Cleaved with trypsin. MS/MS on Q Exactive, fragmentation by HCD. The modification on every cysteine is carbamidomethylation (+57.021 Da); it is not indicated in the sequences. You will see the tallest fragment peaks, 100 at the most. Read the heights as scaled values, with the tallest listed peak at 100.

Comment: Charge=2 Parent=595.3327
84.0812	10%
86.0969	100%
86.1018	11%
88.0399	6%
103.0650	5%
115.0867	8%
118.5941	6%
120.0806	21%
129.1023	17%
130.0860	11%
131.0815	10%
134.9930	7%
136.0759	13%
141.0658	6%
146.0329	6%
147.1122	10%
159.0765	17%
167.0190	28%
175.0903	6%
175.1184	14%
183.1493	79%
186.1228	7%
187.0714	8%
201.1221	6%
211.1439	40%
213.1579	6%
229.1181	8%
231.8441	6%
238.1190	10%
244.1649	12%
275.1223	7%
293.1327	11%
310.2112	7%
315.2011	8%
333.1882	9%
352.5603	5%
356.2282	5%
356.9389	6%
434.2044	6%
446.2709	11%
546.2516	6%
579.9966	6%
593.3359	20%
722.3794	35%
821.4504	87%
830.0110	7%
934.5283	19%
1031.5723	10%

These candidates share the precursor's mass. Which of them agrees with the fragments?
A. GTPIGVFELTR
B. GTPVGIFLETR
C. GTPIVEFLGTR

C

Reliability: confident
Explained peaks: 86.0969 = imm L/I, 120.0806 = imm F, 131.0815 = a2, 141.0658 = b2-H2O, 159.0765 = b2, 175.1184 = y1, 183.1493 = internal PI-CO, 201.1221 = internal VE-CO, 211.1439 = internal PI, 213.1579 = internal IV, 229.1181 = internal VE, 238.1190 = b3-H2O, 310.2112 = internal PIV, 333.1882 = y3, 446.2709 = y4, 593.3359 = y5, 722.3794 = y6, 821.4504 = y7, 934.5283 = y8, 1031.5723 = y9